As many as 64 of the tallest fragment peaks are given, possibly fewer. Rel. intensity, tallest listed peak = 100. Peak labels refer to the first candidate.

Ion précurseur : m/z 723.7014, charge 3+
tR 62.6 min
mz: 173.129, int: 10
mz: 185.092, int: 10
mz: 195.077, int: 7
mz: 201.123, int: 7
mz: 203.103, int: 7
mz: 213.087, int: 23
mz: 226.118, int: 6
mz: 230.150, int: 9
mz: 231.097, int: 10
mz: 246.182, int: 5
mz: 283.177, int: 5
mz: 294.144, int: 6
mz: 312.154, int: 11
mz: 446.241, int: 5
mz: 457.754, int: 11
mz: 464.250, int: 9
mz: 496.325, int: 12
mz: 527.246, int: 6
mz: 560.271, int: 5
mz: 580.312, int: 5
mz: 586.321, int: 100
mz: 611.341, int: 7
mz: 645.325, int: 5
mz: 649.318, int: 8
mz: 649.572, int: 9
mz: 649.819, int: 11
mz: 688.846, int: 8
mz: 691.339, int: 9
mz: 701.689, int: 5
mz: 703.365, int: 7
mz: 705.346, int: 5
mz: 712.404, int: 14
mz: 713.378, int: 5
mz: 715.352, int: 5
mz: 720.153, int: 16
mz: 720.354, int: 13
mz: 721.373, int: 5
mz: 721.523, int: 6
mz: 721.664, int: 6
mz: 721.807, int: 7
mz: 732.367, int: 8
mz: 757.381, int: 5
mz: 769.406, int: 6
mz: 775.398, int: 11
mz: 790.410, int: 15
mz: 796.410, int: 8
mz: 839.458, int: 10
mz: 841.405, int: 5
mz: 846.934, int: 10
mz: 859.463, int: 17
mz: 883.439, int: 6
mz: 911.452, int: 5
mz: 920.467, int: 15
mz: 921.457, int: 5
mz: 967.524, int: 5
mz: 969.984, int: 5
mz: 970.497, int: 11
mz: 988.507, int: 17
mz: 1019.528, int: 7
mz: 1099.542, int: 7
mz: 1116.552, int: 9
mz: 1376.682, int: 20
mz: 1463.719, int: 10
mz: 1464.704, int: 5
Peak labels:
internal TV-CO	173.13
internal SP	185.09
internal TV	201.12
a2	203.10
b2-H2O	213.09
internal TK	230.15
b2	231.10
y2	246.18
b3-H2O	312.15
internal FTKS	464.25
y4	496.33
b5-H2O	560.27
y5	611.34
y11 2+	688.85
y6	712.40
b12-H2O 2+	720.35
y12 2+	732.37
b7-H2O	775.40
y13 2+	796.41
y14 2+	846.93
y7	859.46
y15-H2O 2+	911.45
y15 2+	920.47
y16 2+	969.98
y8-H2O	970.50
y8	988.51
y9-NH3	1099.54
y9	1116.55
y11	1376.68
y12	1463.72
Proposed sequence: ETVFTKSPYQEFTDHLVK (prob. 0.99)
PTMs: none
Formula: C100H149N23O31
Explained intensity: 49%
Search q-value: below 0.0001
From protein: Small ribosomal subunit protein uS5 (Rps2, P25444)
Taxon: Mus musculus

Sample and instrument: Biological source: Mus musculus. Peptides were generated by digestion with trypsin. Instrument = Q Exactive HF-X; fragmentation = HCD.